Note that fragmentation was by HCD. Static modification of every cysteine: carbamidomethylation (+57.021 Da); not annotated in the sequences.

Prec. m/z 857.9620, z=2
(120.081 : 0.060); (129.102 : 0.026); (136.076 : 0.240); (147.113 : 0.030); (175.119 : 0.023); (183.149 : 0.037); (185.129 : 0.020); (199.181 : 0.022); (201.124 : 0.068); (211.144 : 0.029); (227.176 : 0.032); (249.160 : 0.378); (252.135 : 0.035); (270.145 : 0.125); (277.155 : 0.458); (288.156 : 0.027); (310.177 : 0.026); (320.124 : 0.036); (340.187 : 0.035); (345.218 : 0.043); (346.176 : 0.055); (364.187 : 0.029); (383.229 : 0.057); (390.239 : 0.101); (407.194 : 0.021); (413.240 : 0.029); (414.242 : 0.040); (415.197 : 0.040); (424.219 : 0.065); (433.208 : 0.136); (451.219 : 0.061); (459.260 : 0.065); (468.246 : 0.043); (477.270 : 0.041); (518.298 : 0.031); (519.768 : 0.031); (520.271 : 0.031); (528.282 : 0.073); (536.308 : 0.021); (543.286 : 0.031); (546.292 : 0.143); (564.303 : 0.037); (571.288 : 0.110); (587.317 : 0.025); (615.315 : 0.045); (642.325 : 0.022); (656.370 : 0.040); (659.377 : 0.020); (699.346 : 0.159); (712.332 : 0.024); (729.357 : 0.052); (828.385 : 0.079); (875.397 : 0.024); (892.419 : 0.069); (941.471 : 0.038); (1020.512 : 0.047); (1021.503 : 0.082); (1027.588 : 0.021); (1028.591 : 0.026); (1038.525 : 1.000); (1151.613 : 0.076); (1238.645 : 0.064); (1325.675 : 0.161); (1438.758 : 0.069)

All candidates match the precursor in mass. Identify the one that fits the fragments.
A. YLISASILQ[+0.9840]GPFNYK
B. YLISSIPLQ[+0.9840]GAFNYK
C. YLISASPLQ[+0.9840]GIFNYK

The answer is B, YLISSIPLQ[+0.9840]GAFNYK. Matched b and y ions by option: 10 for A, 18 for B and 10 for C.

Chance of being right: 0.99
Peak assignments: y1 (147.113), y2 (310.177), y3 (424.219), y4 (571.288), y5 (642.325), y6 (699.346), y7 (828.385), y8 (941.471), y9 (1038.525), y9++ (519.768), y10 (1151.613), y11 (1238.645), y12 (1325.675), y13 (1438.758), b2 (277.155), b3 (390.239), b4 (477.270), b5 (564.303), y1-H2O (129.102), y3-NH3 (407.194), y9-NH3 (1021.503), b4-H2O (459.260), b5-H2O (546.292), b6-H2O (659.377), a2 (249.160), a5 (536.308), IP-CO internal (183.149), LI-CO internal (199.181), IS internal (201.124), IP internal (211.144), LI internal (227.176), ISS-H2O internal (270.145), ISS internal (288.156), PLQ[+0.9840] internal (340.187), PLQ[+0.9840]GA internal (468.246), PLQ[+0.9840]GAF internal (615.315), immonium F (120.081), immonium Y (136.076), y9++ iso1 (520.271)